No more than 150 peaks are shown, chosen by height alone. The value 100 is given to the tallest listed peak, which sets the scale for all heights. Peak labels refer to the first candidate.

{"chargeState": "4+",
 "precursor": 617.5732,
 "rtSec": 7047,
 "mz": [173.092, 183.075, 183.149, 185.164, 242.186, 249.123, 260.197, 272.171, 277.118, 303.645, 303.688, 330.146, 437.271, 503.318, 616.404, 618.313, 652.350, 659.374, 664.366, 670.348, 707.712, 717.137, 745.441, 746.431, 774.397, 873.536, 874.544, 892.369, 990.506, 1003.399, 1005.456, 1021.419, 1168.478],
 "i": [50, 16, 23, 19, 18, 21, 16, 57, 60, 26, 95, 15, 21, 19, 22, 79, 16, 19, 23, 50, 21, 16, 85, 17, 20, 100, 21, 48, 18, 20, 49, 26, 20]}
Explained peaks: y2 +LK = 260.197, y5 +AAT = 503.318, y7 +EI = 745.441, y8 +K = 873.536, y8^2 = 437.271, y17^3 = 664.366, b20^3 = 774.397, y2-H2O = 242.186, b2-H2O = 183.075, b3-H2O = 330.146, a2 = 173.092, y8 M+1 = 874.544
Match: EAFEAYRQEEDILKEIAATLK (90%)
Monoisotopic mass: 2466.2642 Da | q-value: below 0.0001

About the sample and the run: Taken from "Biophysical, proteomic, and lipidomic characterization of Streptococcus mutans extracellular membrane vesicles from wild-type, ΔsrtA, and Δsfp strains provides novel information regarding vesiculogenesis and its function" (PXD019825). Species sampled: Streptococcus mutans serotype C. Sample conditions: material: cytoplasmic membrane; medium: Terleckyj defined medium; genotype: wild type. The proteins had been digested by trypsin. Mass spectrometer used: Q Exactive HF.